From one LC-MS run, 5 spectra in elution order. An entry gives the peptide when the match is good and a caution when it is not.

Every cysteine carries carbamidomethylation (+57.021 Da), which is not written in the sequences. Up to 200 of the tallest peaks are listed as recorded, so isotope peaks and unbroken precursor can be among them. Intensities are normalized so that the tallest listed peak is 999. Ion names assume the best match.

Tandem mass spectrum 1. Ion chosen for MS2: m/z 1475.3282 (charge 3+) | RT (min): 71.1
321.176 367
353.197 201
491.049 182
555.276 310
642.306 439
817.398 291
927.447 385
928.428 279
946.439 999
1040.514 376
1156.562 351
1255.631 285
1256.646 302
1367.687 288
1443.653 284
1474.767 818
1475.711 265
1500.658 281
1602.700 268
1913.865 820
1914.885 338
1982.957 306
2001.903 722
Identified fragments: no assignments
Proposed sequence: no confident match

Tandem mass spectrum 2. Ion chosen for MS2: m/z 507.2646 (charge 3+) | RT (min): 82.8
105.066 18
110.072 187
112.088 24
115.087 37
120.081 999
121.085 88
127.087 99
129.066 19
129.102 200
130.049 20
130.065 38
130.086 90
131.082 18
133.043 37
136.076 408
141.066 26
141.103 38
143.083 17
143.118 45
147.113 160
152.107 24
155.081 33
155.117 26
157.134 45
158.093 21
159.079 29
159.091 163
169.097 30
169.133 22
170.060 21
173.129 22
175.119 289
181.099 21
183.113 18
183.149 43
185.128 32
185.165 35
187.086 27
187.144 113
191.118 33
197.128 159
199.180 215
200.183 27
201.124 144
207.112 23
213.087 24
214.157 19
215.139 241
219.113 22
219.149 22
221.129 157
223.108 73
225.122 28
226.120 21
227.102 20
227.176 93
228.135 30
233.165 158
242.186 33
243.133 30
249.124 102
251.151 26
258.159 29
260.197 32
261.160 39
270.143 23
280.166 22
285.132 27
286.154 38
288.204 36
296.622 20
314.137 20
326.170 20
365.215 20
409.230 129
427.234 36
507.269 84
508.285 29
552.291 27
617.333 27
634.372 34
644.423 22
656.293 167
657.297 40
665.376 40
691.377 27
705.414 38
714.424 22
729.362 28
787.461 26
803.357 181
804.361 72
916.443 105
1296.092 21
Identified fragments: 175.119 (y1); 409.230 (y3); 285.132 (y4^2+); 656.293 (y5); 803.357 (y6); 916.443 (y7); 243.133 (b2); 158.093 (y1-NH3); 225.122 (b2-H2O); 326.170 (b3-H2O); 215.139 (a2); 110.072 (immonium H); 112.088 (immonium R-NH3); 120.081 (immonium F); 133.043 (immonium C(cam)); 121.085 (immonium F 13C); 657.297 (y5 13C); 804.361 (y6 13C)
Proposed sequence: ELTFLLFSCPHR
ID confidence: strong
Not ruled out: none found
Formula: C70H106N18O18S | Error: +4.4 ppm

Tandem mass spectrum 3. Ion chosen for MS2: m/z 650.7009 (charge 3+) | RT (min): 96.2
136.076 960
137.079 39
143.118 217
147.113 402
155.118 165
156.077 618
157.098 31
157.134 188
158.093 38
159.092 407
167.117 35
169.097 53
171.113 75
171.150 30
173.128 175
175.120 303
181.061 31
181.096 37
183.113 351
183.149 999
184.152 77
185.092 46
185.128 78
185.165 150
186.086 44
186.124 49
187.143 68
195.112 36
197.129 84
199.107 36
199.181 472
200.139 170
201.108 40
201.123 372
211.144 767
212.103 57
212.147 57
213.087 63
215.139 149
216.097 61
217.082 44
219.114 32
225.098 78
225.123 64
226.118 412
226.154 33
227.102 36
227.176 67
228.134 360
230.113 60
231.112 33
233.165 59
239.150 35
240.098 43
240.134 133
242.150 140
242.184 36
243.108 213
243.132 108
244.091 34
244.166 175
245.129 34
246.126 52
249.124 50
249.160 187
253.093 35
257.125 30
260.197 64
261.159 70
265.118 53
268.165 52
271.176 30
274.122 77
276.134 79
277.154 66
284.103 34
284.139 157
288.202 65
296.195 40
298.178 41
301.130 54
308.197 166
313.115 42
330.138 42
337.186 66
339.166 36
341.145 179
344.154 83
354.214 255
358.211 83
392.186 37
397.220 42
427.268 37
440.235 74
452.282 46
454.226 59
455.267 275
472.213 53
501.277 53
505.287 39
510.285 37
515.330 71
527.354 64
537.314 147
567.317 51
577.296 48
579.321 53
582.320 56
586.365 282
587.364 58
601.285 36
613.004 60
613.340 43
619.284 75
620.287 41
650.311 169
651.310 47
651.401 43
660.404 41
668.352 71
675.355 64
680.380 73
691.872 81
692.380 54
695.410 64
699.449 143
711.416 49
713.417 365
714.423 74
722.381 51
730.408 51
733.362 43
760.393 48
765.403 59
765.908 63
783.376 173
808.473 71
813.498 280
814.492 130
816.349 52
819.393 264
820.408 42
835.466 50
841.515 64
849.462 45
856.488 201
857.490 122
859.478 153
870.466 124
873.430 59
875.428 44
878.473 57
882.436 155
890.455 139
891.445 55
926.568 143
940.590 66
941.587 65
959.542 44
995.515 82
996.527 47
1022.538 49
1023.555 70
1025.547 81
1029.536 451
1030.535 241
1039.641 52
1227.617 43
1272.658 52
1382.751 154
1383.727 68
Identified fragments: no assignments
Proposed sequence: no peptide assigned

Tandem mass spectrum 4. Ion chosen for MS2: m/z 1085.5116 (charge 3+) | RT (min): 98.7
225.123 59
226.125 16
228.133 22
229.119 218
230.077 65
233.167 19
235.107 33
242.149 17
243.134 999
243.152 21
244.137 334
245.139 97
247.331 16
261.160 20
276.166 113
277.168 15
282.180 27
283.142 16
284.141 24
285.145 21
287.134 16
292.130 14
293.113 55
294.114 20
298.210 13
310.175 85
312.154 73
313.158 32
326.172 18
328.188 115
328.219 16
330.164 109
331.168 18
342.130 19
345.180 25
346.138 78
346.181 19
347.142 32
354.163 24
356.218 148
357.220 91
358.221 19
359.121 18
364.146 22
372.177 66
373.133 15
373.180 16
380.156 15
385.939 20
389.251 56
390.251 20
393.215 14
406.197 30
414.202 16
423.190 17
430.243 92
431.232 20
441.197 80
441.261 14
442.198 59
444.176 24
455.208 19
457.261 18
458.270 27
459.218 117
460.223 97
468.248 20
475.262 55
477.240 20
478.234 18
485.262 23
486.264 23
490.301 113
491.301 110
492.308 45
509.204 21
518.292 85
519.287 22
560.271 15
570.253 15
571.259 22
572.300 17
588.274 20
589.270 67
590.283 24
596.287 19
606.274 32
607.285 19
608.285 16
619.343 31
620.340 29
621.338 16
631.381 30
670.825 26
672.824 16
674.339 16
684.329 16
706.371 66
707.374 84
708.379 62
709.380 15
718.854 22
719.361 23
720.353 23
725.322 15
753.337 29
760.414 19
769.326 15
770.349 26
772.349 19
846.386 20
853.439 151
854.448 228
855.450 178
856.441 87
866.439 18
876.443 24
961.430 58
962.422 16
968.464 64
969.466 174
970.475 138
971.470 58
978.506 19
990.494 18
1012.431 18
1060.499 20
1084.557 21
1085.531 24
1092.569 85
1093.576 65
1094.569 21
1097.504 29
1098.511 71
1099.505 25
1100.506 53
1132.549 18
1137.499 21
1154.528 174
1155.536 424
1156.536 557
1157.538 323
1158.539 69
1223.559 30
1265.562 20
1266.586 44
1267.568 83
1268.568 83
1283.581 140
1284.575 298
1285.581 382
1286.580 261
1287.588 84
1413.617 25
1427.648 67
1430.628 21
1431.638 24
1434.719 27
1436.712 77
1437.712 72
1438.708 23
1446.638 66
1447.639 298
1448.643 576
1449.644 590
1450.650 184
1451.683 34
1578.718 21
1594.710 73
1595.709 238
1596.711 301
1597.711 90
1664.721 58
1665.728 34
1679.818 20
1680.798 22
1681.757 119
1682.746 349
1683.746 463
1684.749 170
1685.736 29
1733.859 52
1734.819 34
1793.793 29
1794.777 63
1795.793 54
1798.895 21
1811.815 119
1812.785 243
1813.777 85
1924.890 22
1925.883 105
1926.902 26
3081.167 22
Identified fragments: no assignments
Proposed sequence: not identified

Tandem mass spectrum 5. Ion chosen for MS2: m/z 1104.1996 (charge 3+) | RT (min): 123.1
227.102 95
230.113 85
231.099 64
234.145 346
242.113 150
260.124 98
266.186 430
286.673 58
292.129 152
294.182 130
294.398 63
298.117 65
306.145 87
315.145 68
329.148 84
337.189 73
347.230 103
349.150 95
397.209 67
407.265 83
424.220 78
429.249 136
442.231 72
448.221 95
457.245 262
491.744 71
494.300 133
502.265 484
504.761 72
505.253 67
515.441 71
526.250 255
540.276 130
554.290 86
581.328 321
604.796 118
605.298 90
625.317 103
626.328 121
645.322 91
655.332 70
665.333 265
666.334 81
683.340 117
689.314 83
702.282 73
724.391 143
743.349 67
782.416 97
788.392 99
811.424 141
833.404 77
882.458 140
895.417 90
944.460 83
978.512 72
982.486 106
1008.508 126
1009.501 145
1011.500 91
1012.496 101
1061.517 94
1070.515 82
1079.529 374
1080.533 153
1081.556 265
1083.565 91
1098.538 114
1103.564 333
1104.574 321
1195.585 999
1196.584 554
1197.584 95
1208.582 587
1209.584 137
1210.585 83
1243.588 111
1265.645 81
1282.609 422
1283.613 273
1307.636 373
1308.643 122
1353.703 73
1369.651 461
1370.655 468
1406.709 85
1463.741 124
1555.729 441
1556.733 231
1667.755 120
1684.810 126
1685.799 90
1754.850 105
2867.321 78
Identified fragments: no assignments
Proposed sequence: unassigned

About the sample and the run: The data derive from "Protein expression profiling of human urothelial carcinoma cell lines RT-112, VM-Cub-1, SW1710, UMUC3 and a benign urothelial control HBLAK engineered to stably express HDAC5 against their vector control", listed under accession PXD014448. The sample was obtained from Homo sapiens. Cells lysed in urea/thiourea/CHAPS buffer, proteins stacked in acrylamide gel, in-gel trypsin digestion; label-free LC-MS on Ultimate 3000 RSLC with 2 h gradient and Q Exactive Plus, data-dependent top10; MaxQuant LFQ. Protease for the digest: trypsin. These are HCD spectra.